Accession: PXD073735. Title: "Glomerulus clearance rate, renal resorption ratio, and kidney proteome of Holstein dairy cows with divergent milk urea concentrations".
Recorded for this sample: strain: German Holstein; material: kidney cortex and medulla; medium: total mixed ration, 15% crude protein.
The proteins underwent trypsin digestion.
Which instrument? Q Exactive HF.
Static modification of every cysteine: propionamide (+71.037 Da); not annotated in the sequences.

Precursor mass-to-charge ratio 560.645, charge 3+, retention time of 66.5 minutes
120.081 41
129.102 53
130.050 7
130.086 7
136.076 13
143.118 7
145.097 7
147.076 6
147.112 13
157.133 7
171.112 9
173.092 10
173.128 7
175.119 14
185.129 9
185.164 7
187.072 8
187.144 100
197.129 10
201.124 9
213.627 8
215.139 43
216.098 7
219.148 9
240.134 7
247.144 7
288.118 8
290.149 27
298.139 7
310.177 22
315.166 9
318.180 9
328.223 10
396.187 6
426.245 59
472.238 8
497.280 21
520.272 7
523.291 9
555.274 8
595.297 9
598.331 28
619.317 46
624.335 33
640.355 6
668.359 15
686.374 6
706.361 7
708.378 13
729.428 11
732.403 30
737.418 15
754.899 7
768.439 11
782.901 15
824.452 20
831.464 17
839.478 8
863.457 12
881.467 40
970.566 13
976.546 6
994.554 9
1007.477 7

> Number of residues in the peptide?
Residues: 16.

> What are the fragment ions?
147.112	y1
310.177	y2
523.291	y4
624.335	y5
737.418	y6
824.452	y7
881.467	y8
994.554	y9
215.139	b2
328.223	b3
686.374	b7
129.102	y1-H2O
130.086	y1-NH3
147.076	y2-NH3++
863.457	y8-H2O
976.546	y9-H2O
197.129	b2-H2O
668.359	b7-H2O
187.144	a2
288.118	int. TGE
315.166	int. TNV
136.076	immonium Y

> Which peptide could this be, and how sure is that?
TILATGELGSLTNVYK (confident)
Likely co-fragmented peptide: AKPVVSFIAGLTAPPGR, 3+, precursor 561.00. Ions: y1 175.119, y4 426.245, y5 497.280, y6 598.331, b7 729.428, y8 768.439, y9 839.478, b10 970.566